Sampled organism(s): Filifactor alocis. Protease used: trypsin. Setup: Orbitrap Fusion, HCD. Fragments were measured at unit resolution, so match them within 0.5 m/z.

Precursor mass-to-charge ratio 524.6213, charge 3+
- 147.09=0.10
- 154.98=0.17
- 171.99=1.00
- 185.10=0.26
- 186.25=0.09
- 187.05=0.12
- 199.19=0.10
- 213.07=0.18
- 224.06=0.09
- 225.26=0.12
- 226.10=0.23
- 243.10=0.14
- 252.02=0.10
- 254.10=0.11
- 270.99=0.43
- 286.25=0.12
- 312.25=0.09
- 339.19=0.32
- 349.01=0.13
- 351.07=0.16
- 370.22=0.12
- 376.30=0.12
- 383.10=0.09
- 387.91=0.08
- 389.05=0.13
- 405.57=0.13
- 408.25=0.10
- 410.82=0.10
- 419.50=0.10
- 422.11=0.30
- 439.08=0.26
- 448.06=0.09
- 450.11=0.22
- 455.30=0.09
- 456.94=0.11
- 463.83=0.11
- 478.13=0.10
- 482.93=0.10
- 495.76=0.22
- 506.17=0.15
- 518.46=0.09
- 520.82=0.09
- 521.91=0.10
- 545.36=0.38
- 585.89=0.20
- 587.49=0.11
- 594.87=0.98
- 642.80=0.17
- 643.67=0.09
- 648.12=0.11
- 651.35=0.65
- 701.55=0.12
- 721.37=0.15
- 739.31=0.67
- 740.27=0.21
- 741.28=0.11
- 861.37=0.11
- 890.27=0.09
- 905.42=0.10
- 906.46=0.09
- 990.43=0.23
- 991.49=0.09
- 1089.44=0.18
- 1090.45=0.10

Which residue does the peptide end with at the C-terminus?
It is lysine (K).

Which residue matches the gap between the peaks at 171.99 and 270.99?
The residue matching the gap of 99.00 is valine (V), residue mass 99.07.

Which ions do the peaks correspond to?
147.09 (y1), 154.98 (b2-NH3), 171.99 (b2), 243.10 (a3), 270.99 (b3), 370.22 (y6²⁺), 408.25 (b8-H2O²⁺), 495.76 (y8²⁺), 545.36 (y9²⁺), 594.87 (y10²⁺), 651.35 (y11²⁺), 739.31 (y6), 740.27 (y6+i), 990.43 (y8), 991.49 (y8+i), 1089.44 (y9), 1090.45 (y9+i)

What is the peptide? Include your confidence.
GNVIVVNHPMVQHK [very strong]

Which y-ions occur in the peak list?
y1, y6, y8, y9, y10 and y11.

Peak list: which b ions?
b2 and b3.

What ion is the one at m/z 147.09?
The ion at m/z 147.09 is y1, corresponding to the last residue (K), charge 1+.